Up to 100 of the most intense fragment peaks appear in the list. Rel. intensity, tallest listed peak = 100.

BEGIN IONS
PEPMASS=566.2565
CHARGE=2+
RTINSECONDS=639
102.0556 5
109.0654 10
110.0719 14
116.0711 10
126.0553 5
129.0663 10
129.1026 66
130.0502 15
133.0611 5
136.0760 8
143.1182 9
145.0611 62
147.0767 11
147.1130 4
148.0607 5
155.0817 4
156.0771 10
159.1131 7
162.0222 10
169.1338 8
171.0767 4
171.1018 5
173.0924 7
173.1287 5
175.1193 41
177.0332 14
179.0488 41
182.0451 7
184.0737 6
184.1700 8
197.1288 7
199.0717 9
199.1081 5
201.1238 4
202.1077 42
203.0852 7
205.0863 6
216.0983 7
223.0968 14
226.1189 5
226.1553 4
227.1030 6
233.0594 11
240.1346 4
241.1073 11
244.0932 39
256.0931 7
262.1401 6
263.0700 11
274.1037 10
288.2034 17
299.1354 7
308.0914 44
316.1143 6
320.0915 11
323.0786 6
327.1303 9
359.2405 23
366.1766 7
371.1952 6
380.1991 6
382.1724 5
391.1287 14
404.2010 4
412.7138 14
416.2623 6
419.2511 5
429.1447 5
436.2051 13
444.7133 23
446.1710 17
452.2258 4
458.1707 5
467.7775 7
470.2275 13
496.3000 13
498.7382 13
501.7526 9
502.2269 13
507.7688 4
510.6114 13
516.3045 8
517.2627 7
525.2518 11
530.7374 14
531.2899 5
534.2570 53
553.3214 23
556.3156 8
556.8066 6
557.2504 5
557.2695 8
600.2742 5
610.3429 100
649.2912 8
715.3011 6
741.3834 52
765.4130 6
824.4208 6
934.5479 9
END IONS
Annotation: {"y6": 610.3429, "p-64^2": 534.2570, "y7": 741.3834, "y1": 175.1193, "b3": 244.0932, "y8^2": 444.7133, "y5": 553.3214, "y3": 359.2405, "y2": 288.2034, "y10^2": 530.7374, "y8-64^2": 412.7138, "immonium H": 110.0719, "b4": 391.1287, "y10-64^2": 498.7382, "y4": 496.3000, "y9-64^2": 470.2275, "y9^2": 502.2269, "int GDM(ox)": 320.0915, "b2": 129.0663, "b4-64": 327.1303, "a3": 216.0983, "y7^2": 371.1952, "y8-64": 824.4208, "p-18^2": 557.2504, "b5-64": 458.1707}
Peptide matches:
- AGDM(ox)MGGHAIR [firm]
Mods: oxidation on M4
Error: +2.1 ppm
Bonds covered: 10 of 10
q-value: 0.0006
Order taken from the database: none

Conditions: Biological source: Mus musculus. The spectra come from peptides that were not subjected to protease digestion. Fragmentation technique: HCD.